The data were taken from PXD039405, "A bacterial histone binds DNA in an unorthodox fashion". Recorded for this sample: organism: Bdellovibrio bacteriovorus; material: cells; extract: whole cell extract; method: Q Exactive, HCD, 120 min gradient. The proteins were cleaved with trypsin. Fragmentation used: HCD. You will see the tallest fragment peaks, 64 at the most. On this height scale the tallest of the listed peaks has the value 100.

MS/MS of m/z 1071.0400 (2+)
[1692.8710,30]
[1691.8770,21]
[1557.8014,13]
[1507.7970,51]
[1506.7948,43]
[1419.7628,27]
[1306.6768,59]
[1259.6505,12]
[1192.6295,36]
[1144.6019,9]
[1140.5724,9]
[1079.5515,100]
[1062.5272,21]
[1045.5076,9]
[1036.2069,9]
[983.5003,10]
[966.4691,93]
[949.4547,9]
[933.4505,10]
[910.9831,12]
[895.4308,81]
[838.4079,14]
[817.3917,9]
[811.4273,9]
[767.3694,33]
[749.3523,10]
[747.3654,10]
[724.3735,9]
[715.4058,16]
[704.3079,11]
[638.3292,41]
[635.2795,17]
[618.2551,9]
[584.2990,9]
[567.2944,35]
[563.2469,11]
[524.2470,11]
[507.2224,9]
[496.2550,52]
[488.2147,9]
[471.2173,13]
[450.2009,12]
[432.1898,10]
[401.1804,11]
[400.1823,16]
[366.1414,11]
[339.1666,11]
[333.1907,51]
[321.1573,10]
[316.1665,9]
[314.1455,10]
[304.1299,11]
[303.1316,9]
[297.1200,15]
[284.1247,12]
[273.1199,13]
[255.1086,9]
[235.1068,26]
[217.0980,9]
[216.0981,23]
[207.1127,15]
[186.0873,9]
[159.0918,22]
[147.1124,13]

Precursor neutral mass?
First m/z − 1.00728, then × 2: 2140.065 Da.

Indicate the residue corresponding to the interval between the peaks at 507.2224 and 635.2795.
The step is 128.0571; glutamine (Q) has residue mass 128.0586 and matches it.

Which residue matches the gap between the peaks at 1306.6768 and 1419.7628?
The observed gap, 113.0860, agrees with the residue mass of leucine or isoleucine (L/I), 113.0841.

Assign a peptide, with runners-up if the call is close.
1. FSSQGQSLNILAGAEAAYWK	very strong, 99%

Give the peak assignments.
y1: 147.11
y2: 333.19
y3: 496.26
y4: 567.29
y5: 638.33
y6: 767.37
y7: 838.41
y8: 895.43
y9: 966.47
y10: 1079.55
y11: 1192.63
y12: 1306.68
y13: 1419.76
y14: 1506.79
y16: 1691.88
b2: 235.11
b4: 450.20
b5: 507.22
b6: 635.28
b10: 1062.53
y2-NH3: 316.17
y6-H2O: 749.35
b2-H2O: 217.10
b3-H2O: 304.13
b4-H2O: 432.19
b6-NH3: 618.26
b7-H2O: 704.31
b8-H2O: 817.39
b10-NH3: 1045.51
a2: 207.11
int. QG: 186.09
int. SQ: 216.10
int. SQG-H2O: 255.11
int. SQG: 273.12
int. SSQ: 303.13
int. QGQ: 314.15
int. SQGQ: 401.18
Imm-W: 159.09
y14 M+1: 1507.80
y16 M+1: 1692.87